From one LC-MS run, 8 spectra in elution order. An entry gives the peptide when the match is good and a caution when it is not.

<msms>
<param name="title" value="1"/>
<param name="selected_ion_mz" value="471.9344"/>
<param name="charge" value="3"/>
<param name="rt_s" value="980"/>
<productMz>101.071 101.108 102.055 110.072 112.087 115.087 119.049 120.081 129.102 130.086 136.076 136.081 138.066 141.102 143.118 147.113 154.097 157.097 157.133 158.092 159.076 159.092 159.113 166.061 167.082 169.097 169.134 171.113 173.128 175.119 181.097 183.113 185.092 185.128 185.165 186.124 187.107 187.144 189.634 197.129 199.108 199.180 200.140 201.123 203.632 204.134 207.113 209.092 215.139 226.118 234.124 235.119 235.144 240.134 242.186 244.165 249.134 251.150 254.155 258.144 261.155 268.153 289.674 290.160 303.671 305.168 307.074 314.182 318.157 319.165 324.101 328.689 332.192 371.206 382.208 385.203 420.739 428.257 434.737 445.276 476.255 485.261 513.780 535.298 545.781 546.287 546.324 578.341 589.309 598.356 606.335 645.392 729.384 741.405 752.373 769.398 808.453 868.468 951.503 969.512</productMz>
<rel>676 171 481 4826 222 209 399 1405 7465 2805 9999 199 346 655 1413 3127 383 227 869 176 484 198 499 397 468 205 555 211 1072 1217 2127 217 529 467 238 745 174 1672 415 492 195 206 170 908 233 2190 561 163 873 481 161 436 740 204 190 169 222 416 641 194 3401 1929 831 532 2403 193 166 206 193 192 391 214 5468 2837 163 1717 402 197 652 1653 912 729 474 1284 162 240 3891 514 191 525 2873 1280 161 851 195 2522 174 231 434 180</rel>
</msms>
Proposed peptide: none found

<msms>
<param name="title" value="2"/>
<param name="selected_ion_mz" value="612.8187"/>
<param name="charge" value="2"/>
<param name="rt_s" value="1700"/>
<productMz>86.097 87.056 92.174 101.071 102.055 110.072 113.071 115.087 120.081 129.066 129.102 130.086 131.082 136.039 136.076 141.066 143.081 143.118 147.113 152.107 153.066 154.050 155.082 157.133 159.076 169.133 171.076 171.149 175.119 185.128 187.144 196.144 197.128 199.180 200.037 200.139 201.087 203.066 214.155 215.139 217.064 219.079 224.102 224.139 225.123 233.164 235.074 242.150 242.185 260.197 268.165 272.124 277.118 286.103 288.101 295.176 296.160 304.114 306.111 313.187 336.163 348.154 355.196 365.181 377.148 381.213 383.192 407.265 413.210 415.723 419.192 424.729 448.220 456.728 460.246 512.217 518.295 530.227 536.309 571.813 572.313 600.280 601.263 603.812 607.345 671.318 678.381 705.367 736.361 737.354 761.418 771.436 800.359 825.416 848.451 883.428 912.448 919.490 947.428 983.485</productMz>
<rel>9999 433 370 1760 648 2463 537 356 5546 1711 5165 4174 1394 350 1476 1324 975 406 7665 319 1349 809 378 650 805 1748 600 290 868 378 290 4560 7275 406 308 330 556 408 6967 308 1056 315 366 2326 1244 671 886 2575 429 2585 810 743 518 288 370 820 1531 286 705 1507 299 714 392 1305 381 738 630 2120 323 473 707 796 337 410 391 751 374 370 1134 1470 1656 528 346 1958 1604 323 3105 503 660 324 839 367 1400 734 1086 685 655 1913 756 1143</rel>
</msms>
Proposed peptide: QLASM(ox)AAEFIK
Confidence: 99%
Alternatives: nothing close
Molecular formula: C54H89N13O17S; Calculated mass: 1223.6220 Da; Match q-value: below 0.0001; Taxon: Aliivibrio salmonicida; Residues the ladder does not order: Q1-L2
Peaks accounted for:
86.097,immonium L/I
101.071,a1
102.055,immonium E
115.087,int. AA-CO
120.081,immonium F
129.102,y1-H2O
130.086,y1-NH3
131.082,int. AS-CO
141.066,int. AS-H2O
143.081,int. AA
147.113,y1
157.133,int. LA-CO
159.076,int. AS
185.128,int. LA
201.087,int. AE
214.155,a2
217.064,int. SM(ox)-H2O
219.079,int. M(ox)A
224.139,b2-H2O
225.123,b2-NH3
235.074,int. SM(ox)
242.150,b2
242.185,y2-H2O
260.197,y2
272.124,int. AAE
277.118,int. EF
288.101,int. ASM(ox)-H2O
295.176,b3-H2O
296.160,b3-NH3
306.111,int. ASM(ox)
313.187,b3
348.154,int. AEF
377.148,int. ASM(ox)A
381.213,y7-CH4SO++
383.192,b4-NH3
407.265,y3
413.210,y7++
419.192,int. LASM(ox)
424.729,y8-CH4SO++
456.728,y8++
518.295,y4-H2O
530.227,b5-NH3
536.309,y4
600.280,b6-H2O
601.263,b6-NH3
603.812,precursor-H2O++
607.345,y5
671.318,b7-H2O
678.381,y6
761.418,y7-CH4SO
800.359,b8-H2O
825.416,y7
848.451,y8-CH4SO
912.448,y8
919.490,y9-CH4SO
947.428,b9-H2O
983.485,y9

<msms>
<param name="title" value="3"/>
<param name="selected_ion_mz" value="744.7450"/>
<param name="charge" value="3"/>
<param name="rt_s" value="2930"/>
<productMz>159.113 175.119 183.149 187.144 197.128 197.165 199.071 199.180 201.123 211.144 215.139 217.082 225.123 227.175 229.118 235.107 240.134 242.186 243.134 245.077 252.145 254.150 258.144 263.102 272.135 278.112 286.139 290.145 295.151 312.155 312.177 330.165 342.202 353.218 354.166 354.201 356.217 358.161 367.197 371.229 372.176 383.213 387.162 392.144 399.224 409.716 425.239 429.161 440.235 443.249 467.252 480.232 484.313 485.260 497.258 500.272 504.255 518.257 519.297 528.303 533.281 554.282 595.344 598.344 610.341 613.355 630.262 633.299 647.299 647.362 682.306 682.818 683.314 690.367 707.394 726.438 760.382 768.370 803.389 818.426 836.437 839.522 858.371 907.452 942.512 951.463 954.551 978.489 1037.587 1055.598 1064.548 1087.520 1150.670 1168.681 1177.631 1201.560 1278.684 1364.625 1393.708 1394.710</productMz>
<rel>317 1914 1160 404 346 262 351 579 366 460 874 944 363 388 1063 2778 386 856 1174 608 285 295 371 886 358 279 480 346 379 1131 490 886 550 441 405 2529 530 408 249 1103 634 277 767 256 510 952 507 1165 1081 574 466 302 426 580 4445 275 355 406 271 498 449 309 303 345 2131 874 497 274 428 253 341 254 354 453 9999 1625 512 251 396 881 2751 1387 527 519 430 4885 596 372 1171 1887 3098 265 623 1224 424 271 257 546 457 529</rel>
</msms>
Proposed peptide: LKELELIDTIIDEPLGGAHR
Confidence: 99%
Alternatives: nothing close
Molecular formula: C99H166N26O32; Calculated mass: 2231.2161 Da; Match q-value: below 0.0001; Taxon: Aliivibrio salmonicida; Residues the ladder does not order: L1-K2
Peaks accounted for:
175.119,y1
183.149,int. PL-CO
187.144,int. TI-CO
197.128,int. TI-H2O
199.071,int. DT-H2O
199.180,int. LI-CO
201.123,int. ID-CO
211.144,int. PL
215.139,int. TI
217.082,int. DT
225.123,int. EL-H2O
227.175,int. LI
229.118,int. ID
240.134,int. KE-H2O
242.186,b2
243.134,int. EL
245.077,int. DE
258.144,int. KE
295.151,y2-NH3
312.155,int. IDT-H2O
312.177,y2
330.165,int. IDT
342.202,int. LID
353.218,b3-H2O
354.166,int. ELE-H2O
354.201,y7++
356.217,int. LEL
358.161,int. IDE
371.229,b3
372.176,int. ELE
383.213,y3
409.716,y8-H2O++
440.235,y4
443.249,int. LIDT
480.232,y5-NH3
484.313,b4
485.260,int. ELEL
497.258,y5
500.272,int. KELE
519.297,b9-H2O++
528.303,b9++
533.281,int. PLGGAH
595.344,b5-H2O
610.341,y6
613.355,b5
690.367,y7-NH3
707.394,y7
726.438,b6
818.426,y8-H2O
836.437,y8
839.522,b7
951.463,y9
954.551,b8
1037.587,b9-H2O
1055.598,b9
1064.548,y10
1150.670,b10-H2O
1168.681,b10
1177.631,y11
1278.684,y12
1393.708,y13
1394.710,y13 13C
Likely also present: DFEPSEDPGVISVAGIYNYYKEHGYK/4 at m/z 745.10, with b2 263.102, y3 367.197, b3 392.144, y4 504.255, y5 633.299, y8 1087.520, y9 1201.560, y10 1364.625

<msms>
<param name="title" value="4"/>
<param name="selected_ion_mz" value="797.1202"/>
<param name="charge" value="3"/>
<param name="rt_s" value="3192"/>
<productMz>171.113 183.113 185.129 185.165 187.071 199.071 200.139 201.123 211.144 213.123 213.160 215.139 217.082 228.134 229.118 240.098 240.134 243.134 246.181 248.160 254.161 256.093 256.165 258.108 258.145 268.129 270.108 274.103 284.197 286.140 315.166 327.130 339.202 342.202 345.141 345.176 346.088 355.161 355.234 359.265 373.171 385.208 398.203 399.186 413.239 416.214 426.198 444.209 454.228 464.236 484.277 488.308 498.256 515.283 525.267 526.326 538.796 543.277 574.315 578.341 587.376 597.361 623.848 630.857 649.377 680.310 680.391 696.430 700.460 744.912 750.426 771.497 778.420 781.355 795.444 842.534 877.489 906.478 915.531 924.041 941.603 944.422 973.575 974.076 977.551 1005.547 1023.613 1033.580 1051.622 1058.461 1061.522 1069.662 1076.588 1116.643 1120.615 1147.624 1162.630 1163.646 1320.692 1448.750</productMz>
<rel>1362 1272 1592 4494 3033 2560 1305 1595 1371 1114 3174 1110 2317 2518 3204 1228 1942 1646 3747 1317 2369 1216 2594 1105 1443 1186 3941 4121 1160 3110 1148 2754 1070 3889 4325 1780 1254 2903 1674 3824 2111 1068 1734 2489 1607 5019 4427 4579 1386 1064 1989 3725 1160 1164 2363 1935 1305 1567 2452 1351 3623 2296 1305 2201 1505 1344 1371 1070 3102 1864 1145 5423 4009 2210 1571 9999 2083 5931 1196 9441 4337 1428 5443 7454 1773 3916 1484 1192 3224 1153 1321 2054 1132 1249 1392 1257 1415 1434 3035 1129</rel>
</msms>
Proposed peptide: ASEGVVPRPLNAEQVAALVELVK
Confidence: 99%
Alternatives: nothing close
Molecular formula: C106H181N29O33; Calculated mass: 2388.3377 Da; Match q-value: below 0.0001; Taxon: Aliivibrio salmonicida; Residues the ladder does not order: A1-E3, P7-N11, A12-E13, V22-K23
Peaks accounted for:
246.181,y2
256.093,int. SEG-H2O
256.165,int. GVV
268.129,int. EGV-H2O
270.108,b3-H2O
274.103,int. SEG
284.197,int. ALV
286.140,int. EGV
327.130,b4-H2O
342.202,int. LVE
345.141,b4
355.234,int. VAAL
359.265,y3
373.171,int. SEGV
385.208,int. EGVV
413.239,int. ALVE
416.214,a5
426.198,b5-H2O
444.209,b5
488.308,y4
515.283,a6
525.267,b6-H2O
526.326,y10-H2O++
543.277,b6
578.341,int. PRPLN
587.376,y5
649.377,int. PRPLNA
700.460,y6
771.497,y7
778.420,b8-H2O
842.534,y8
915.531,y17-NH3++
924.041,y17++
941.603,y9
973.575,y18++
974.076,y18++ 13C
1051.622,y20++
1069.662,y10
1120.615,b11
1320.692,b13
1448.750,b14

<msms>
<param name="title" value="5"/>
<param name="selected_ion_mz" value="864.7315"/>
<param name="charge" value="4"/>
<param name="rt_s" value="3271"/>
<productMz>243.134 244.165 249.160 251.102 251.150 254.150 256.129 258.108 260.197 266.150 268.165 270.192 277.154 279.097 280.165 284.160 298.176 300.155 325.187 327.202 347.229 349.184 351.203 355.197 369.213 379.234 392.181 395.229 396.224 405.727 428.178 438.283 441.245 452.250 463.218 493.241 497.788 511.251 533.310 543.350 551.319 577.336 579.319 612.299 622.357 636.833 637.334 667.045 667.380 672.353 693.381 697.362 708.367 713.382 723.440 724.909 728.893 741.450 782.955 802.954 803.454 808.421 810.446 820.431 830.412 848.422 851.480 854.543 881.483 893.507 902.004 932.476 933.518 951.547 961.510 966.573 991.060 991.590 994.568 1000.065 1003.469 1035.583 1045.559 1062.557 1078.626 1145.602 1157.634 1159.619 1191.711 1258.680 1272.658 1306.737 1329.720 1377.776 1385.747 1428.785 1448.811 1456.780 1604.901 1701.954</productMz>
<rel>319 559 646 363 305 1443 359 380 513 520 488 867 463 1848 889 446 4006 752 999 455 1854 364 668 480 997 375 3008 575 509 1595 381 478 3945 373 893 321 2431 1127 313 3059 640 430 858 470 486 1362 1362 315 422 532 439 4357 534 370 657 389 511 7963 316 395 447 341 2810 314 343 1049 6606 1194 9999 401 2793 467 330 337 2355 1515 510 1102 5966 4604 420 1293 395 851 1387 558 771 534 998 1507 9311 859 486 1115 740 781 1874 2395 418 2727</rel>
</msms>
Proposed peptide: unassigned

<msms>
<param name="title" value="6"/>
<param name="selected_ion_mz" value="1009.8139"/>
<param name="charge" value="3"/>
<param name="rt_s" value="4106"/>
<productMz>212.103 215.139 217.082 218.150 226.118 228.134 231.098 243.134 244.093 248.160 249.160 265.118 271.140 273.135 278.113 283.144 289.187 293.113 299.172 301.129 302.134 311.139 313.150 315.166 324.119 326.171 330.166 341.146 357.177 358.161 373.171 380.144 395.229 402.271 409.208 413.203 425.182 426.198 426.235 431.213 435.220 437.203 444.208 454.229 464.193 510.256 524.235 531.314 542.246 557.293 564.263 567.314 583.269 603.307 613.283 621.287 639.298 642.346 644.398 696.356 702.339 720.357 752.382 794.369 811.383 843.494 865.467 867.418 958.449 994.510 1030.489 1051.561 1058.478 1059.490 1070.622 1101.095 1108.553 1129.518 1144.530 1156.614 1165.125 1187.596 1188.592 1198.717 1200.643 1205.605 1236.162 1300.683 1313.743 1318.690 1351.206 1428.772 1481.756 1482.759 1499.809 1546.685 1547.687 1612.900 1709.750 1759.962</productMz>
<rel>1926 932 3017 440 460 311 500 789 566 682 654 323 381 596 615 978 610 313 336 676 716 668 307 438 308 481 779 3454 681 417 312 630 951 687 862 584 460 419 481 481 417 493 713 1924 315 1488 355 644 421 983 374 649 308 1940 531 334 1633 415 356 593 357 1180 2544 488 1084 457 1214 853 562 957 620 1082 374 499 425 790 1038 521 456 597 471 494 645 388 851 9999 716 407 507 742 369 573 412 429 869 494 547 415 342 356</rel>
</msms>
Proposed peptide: no confident match

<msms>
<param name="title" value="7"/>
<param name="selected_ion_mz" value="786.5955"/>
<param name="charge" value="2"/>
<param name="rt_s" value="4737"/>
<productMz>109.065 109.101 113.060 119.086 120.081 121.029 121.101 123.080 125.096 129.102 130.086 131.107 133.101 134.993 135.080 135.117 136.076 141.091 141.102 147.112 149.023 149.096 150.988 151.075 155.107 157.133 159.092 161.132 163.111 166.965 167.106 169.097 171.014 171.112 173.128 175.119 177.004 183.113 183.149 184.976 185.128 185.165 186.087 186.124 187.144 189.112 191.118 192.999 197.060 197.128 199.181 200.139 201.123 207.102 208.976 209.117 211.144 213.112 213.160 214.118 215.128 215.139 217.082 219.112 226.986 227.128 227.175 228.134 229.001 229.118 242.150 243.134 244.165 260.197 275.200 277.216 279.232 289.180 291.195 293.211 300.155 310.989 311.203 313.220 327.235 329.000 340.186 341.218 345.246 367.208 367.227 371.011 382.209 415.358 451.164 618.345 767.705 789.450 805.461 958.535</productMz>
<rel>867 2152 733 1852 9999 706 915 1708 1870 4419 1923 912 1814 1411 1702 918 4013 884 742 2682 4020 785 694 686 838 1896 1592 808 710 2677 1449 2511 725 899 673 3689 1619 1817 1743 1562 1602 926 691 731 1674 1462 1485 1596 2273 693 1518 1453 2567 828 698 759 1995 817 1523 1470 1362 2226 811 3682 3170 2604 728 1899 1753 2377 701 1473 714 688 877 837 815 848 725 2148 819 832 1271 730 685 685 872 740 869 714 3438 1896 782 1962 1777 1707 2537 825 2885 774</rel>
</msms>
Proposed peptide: unknown

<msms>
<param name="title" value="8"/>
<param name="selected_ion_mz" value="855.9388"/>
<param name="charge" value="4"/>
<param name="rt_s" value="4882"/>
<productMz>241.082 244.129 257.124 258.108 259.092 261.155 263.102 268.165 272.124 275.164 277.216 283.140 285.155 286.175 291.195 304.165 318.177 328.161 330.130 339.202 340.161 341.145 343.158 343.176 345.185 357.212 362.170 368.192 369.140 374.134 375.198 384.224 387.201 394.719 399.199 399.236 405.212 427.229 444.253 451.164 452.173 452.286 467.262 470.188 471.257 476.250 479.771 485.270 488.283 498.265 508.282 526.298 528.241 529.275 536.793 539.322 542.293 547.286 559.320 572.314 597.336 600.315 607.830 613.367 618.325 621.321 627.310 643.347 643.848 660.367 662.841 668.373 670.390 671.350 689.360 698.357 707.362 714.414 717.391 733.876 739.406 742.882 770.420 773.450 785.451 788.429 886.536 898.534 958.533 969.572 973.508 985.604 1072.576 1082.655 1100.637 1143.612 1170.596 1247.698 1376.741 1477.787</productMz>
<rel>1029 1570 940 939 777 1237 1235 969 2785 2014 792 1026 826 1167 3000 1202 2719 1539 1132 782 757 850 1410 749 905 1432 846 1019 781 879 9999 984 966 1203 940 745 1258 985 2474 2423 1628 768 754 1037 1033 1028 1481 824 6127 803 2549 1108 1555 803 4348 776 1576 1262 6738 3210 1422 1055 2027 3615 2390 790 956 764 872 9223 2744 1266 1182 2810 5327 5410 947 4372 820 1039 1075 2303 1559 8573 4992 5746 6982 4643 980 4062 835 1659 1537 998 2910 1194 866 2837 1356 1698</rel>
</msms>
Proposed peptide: unknown
Some peaks fit a peptide that may have been co-isolated: FGVTAAAAVVAGGAAAEAAEEQTEFDVILTAIGGNK/4 at m/z 855.69, with y2 261.155, b3 304.165, y3 318.177, y4 375.198, b4 405.212, b5 476.250, y5 488.283, b6 547.286, y6 559.320, b7 618.325, y7 660.367, b8 689.360, y8 773.450, b9 788.429, y9 886.536, b11 958.533, y10 985.604, b13 1072.576, y11 1100.637, b14 1143.612, y12 1247.698, y13 1376.741, y14 1477.787

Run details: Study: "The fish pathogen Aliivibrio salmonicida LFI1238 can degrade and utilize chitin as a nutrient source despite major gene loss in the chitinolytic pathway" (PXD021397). Biological source: Aliivibrio salmonicida LFI1238. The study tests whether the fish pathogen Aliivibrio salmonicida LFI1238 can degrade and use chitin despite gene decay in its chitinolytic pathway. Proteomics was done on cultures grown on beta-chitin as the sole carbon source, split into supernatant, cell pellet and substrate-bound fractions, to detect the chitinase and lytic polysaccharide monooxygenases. Cultures in minimal medium with 1% beta-chitin harvested at mid-exponential phase; supernatant, pellet and chitin-bound fractions; BugBuster lysis, TCA precipitation, short SDS-gel cleanup, in-gel trypsin digestion, C18 ZipTip; label-free LC-MS/MS on Q Exactive. Recorded for this sample: strain: LFI1238; medium: minimal medium with 1% beta-chitin as sole carbon source; time: mid-exponential phase. Enzymatic digestion was performed using trypsin. Tandem mass spectra were obtained on Q Exactive by means of HCD fragmentation.